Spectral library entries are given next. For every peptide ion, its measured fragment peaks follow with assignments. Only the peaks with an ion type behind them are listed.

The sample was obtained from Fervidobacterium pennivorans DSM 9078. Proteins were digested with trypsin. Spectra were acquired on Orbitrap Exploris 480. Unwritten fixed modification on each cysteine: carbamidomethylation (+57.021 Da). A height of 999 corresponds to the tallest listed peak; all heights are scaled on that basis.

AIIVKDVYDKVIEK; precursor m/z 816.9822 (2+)
129.102 869 y1-H2O
130.086 98 y1-NH3
147.113 228 y1
157.133 598 a2
185.128 939 b2
228.170 213 internal-VK
258.145 253 y2-H2O
276.155 280 y2
298.212 999 b3
389.239 254 y3
397.281 132 b4
488.311 108 y4
616.402 212 y5
618.844 240 y10++
640.402 165 b6
668.379 203 y11++
724.921 170 y12++
725.422 180 y12++ isotope
739.471 139 b7
894.492 250 y7
993.560 202 y8
1017.559 122 b9
1090.575 154 y9-H2O
1108.587 646 y9
1145.656 100 b10
1236.683 623 y10
1244.723 167 b11
1335.750 340 y11
1357.809 107 b12
1448.835 123 y12
Assignment confidence: 0.99

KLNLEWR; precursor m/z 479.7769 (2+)
158.093 51 y1-NH3
159.091 42 Imm-W
175.119 203 y1
200.140 40 internal-LN-CO
214.191 55 a2
224.176 96 b2-H2O
225.159 55 b2-NH3
228.134 76 internal-LN
242.186 86 b2
339.203 45 b3-NH3
344.171 60 y2-NH3
357.179 32 internal-NLE
361.198 390 y2
471.263 113 precursor-NH3++
490.243 101 y3
603.323 200 y4
700.342 119 y5-NH3
717.367 999 y5
813.427 100 y6-NH3
830.451 873 y6
Assignment confidence: 0.99

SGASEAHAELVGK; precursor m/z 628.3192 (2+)
129.103 347 y1-H2O
130.087 167 y1-NH3
145.061 397 b2
147.113 264 y1
186.124 206 y2-H2O
204.135 999 y2
209.104 83 internal-AH
216.098 248 b3
217.081 69 internal-SE
285.120 93 b4-H2O
303.134 71 b4
303.203 228 y3
377.216 69 y7++
412.737 81 y8++
414.164 86 b5-H2O
416.287 98 y4
451.231 72 internal-HAEL
520.774 227 y10++
545.331 101 y5
556.292 141 y11++
584.804 86 y12++
612.277 90 a7
616.368 234 y6
619.314 72 precursor-H2O++
640.272 140 b7
711.309 144 b8
753.431 339 y7
824.463 292 y8
840.349 380 b9
925.439 80 a10
953.437 490 b10
1040.542 185 y10
1052.503 230 b11
Assignment confidence: 0.99

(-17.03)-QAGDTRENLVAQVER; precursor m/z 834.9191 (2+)
158.092 23 y1-NH3
175.119 249 y1
287.134 19 y2-NH3
304.161 21 y2
456.170 18 b5
484.721 21 b9++
602.325 75 y5
657.858 999 y11++
701.394 45 y6
825.912 58 precursor-H2O++
826.410 78 precursor-NH3++
928.527 51 y8
951.409 24 b9-NH3
968.437 53 b9
1057.557 56 y9
1067.512 66 b10
1138.543 56 b11
1266.603 45 b12
1466.720 28 a14
1494.716 80 b14
Assignment confidence: 0.99

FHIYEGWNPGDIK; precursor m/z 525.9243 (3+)
120.081 815 Imm-F
129.102 670 y1-H2O
130.085 195 y1-NH3
136.075 491 Imm-Y
147.113 538 y1
159.091 999 Imm-W
260.197 398 y2
265.152 188 y5++
270.109 451 internal-PGD
285.134 581 b2
383.193 123 internal-PGDI
398.218 419 b3
432.244 115 y4
561.276 75 b4
643.338 153 y6
747.348 198 b6
Assignment confidence: 0.99

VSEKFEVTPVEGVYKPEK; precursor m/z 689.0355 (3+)
129.103 999 y1-H2O
130.087 119 y1-NH3
136.076 302 Imm-Y
147.113 258 y1
169.134 551 internal-PV-CO
187.109 111 b2
197.129 310 internal-PV
286.140 124 internal-VEG
292.166 314 internal-YK
326.172 192 internal-PVE
373.209 558 y3
501.305 177 y4
509.269 144 b9++
573.314 353 y10++
664.368 261 y5
720.358 302 b6
819.424 328 b7
820.455 685 y7
902.463 312 b8-H2O
920.474 523 b8
931.495 144 y8-H2O
949.501 742 y8
1048.569 209 y9
1145.621 393 y10
Assignment confidence: 0.99